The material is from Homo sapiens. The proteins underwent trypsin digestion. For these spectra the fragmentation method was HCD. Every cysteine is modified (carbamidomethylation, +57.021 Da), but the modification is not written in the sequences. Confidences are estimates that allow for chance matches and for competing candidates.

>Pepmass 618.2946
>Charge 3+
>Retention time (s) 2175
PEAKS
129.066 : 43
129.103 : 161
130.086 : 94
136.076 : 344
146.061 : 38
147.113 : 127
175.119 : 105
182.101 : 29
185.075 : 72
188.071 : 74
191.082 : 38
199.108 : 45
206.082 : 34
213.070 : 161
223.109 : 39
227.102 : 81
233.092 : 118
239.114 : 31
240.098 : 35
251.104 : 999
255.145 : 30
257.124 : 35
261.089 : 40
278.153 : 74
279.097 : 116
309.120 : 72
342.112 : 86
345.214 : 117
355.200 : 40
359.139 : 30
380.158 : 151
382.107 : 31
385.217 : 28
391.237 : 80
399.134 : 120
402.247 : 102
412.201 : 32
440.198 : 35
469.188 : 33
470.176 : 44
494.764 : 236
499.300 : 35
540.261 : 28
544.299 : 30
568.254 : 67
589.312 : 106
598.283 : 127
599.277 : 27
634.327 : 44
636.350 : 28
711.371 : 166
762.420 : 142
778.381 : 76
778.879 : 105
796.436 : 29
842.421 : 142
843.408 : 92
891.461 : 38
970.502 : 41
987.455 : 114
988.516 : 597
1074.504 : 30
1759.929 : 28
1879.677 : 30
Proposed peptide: DYQQCAVPEKQDIMK
Confidence in the match: 0.99
Mods: only the fixed ones
Elemental formula: C78H125N21O27S2
Matched intensity: 59%
Bond coverage: 9 of 14
Protein match: AMSH-like protease (STAMBPL1, Q96FJ0)
Species: Homo sapiens
Matched peaks: y1-H2O = 129.103; y1-NH3 = 130.086; immonium Y = 136.076; y1 = 147.113; internal PE-CO = 199.108; internal PE = 227.102; a2 = 251.104; internal QQ = 257.124; b2-H2O = 261.089; y2 = 278.153; b2 = 279.097; internal PEK = 355.200; y3 = 391.237; y8++ = 494.764; y9++ = 544.299; internal PEKQD = 598.283; y5 = 634.327; internal PEKQDI = 711.371; y6 = 762.420; y13-H2O++ = 778.879; y7 = 891.461; y8-H2O = 970.502; y8 = 988.516